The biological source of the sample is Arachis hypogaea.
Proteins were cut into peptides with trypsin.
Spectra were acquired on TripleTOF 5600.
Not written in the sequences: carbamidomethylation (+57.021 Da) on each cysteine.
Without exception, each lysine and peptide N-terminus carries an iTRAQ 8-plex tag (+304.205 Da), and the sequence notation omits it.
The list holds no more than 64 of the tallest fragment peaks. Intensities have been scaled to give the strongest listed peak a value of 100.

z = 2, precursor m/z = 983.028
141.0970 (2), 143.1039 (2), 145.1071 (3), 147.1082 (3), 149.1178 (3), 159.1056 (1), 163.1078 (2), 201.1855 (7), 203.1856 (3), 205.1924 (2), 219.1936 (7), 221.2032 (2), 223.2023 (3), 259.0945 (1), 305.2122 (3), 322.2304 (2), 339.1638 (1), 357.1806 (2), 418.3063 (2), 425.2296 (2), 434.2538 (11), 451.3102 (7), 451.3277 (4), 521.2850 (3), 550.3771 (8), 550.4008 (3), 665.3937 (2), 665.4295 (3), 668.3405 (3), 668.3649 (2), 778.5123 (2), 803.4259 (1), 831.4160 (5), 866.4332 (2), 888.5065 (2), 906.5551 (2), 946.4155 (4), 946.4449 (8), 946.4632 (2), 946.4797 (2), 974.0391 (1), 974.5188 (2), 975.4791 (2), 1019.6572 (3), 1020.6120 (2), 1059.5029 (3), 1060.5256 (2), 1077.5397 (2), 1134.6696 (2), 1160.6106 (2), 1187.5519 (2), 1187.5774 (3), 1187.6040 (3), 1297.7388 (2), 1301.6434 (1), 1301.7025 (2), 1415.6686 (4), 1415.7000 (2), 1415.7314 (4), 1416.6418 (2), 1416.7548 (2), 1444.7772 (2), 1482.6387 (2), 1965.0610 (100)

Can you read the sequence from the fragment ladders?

The precursor appears at m/z 983.028 with charge 2+; its neutral mass is 1964.041 Da.

From a start of water plus a proton (19.018), the y ions read from the C-terminal end:
y1 451.3102: +432.2924 = K(+304.21)
y2 550.3771: +99.0669 = V
y? 906.5551: +356.1780 = an open gap
y? 1019.6572: +113.1021 = L/I
y? 1134.6696: +115.0124 = D
y? 1297.7388: +163.0692 = Y
Intact peptide (MH+) less the final y ion: 667.31 = an open gap

With a proton (1.007) as the starting point, the b ladder from the N-terminus reads:
b1 434.2538: +433.2465 = E with the terminal +304.21
b2 521.2850: +87.0312 = S
b3 668.3649: +147.0799 = F
b4 831.4160: +163.0511 = Y
b5 946.4449: +115.0289 = D
b7 1187.5774: +241.1325 = a gap that fits L/I + Q (order open)
b9 1415.7000: +228.1226 = a gap that fits D + L/I, or E + V (order open)
The last b ion falls 531.34 short of MH+ minus water, which corresponds to an open gap

Between the cleavages of b 1187.5774 and y 906.5551, by the precursor mass: 128.08 = Q

That gives ESFYDLQ[228.1226 Da]VK; these steps do not settle the rest. L stands for leucine or isoleucine, which have the same mass.

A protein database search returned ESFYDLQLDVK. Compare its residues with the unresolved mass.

228.1226 Da is LD, whose residues add up to 228.111.
Whole peptide: calculated 1964.072 Da, measured 1964.041.

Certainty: 99%
Assigned peaks: whole tag (305.2122) | DLQ internal (357.1806) | b1 (434.2538) | y1 (451.3102) | b2 (521.2850) | y2 (550.3771) | y3 (665.4295) | b3 (668.3649) | y4 (778.5123) | a4 (803.4259) | b4 (831.4160) | y5 (906.5551) | b5 (946.4449) | precursor-H2O(2+) (974.0391) | precursor-NH3(2+) (974.5188) | y6 (1019.6572) | b6 (1059.5029) | y7 (1134.6696) | b7 (1187.5774) | y8 (1297.7388) | b9 (1415.7000) | y9 (1444.7772) | precursor (1965.0610)